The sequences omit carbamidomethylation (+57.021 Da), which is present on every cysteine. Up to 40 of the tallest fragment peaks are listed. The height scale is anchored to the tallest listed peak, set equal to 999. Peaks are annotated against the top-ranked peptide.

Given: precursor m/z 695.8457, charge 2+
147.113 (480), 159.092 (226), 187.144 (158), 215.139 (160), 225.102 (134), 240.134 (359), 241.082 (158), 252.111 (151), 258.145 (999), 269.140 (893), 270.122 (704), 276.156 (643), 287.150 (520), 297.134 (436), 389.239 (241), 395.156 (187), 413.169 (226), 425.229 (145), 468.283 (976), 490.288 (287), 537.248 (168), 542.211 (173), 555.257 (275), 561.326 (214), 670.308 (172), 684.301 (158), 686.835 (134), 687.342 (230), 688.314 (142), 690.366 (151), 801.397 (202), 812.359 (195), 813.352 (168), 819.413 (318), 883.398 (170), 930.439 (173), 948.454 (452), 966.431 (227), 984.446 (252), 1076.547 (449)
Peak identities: 258.145: y2-H2O+, 276.156: y2+, 287.150: a2+, 147.113: y1+, 948.454: y8+, 1076.547: y9+, 297.134: b2-H2O+, 819.413: y7+, 490.288: y4+, 555.257: b4-NH3+, 984.446: b8-H2O+, 389.239: y3+, 159.092: immonium W, 561.326: y5+, 801.397: y7-H2O+, 812.359: b6-H2O+, 930.439: y8-H2O+, 883.398: b7-H2O+, 215.139: internal-TI, 684.301: b5-NH3+, 187.144: internal-TI-CO, 690.366: y6+, 425.229: b3-H2O+, 686.835: prec-H2O++
Best hit: QWKEEEATIEK (0.99)
Modifications: none; Formula: C61H95N15O22; Monoisotopic mass: 1389.6776 Da; Precursor error: -0.5 ppm; Protein match: Obg-like ATPase 1 (MMYC01_206335, A0A175W112); Position in protein: 181-191; Taxon: Madurella mycetomatis; Order taken from the database: Q1-W2

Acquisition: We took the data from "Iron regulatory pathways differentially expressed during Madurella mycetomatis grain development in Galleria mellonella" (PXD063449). Material from Madurella mycetomatis was analysed. Sample details: strain: MM55; material: mycelia; treatment: iron limitation; time: 7 days; medium: iron-deplete yeast nitrogen base with glucose and glutamine, pH 6.5; extract: SDS lysate, FASP tryptic digest. The proteins underwent trypsin digestion. Setup: Q Exactive, HCD.